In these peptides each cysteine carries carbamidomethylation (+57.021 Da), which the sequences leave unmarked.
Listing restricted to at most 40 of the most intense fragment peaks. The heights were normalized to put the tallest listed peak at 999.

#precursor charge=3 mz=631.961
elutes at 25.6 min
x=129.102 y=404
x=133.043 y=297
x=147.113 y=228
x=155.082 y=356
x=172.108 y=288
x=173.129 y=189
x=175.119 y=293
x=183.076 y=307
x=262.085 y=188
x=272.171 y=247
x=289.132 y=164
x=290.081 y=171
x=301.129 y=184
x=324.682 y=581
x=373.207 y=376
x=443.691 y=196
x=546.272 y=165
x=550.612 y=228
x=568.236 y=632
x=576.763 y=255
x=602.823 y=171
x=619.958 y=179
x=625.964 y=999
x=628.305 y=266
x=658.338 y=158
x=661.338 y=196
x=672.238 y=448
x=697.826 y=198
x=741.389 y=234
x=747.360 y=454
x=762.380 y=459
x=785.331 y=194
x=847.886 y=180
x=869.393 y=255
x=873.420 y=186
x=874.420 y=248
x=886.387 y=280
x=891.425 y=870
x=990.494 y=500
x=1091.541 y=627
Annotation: 129.10 y1-H2O | 133.04 Imm-C(cam) | 147.11 y1 | 172.11 a2 | 183.08 b2-NH3 | 262.09 internal TC | 289.13 internal CK | 290.08 internal CE | 373.21 y3 | 546.27 y9^2+ | 602.82 y10^2+ | 625.96 precursor-H2O^3+ | 658.34 y11-H2O^2+ | 661.34 y5 | 672.24 b7-H2O | 747.36 y12^2+ | 762.38 y6 | 785.33 b8-H2O | 847.89 y15^2+ | 873.42 y7-H2O | 874.42 y16-H2O^2+ | 886.39 b9-H2O | 891.43 y7 | 990.49 y8 | 1091.54 y9
Top hit: QAGGSCELTVETCKPEK [secure, 99%]
Chemical formula: C76H128N22O30S2
Theoretical neutral mass: 1892.8608 Da
Explained intensity: 67%
Bonds covered: 10 of 16
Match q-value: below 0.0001
Precursor neutral mass: 1892.861 Da

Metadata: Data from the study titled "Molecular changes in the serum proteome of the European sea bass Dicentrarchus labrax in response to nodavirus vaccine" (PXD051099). Sampled organism(s): Dicentrarchus labrax. Recorded for this sample: material: blood serum. Peptides were produced with trypsin as the protease. The instrument used was Orbitrap Exploris 480.